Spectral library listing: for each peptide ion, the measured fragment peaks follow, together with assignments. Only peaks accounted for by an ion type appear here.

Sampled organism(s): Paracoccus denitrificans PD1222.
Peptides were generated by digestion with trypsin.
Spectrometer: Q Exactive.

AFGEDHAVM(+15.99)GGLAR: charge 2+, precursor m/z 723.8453
(110.072, 59) (H immonium)
(120.081, 37) (F immonium)
(175.120, 54) (y1)
(191.118, 51) (a2)
(219.114, 16) (b2)
(276.136, 15) (b3)
(432.248, 13) (y9-CH4SO^2+)
(464.246, 16) (y9^2+)
(473.283, 22) (y5)
(556.319, 21) (y6-CH4SO)
(614.793, 13) (y12^2+)
(629.271, 17) (a6)
(655.386, 19) (y7-CH4SO)
(657.263, 13) (b6)
(691.844, 100) (prec-CH4SO^2+)
(700.308, 16) (a7)
(719.387, 41) (y7)
(726.424, 51) (y8-CH4SO)
(728.298, 13) (b7)
(790.429, 20) (y8)
(827.372, 13) (b8)
(863.487, 12) (y9-CH4SO)
(927.495, 13) (y9)
How sure: 99%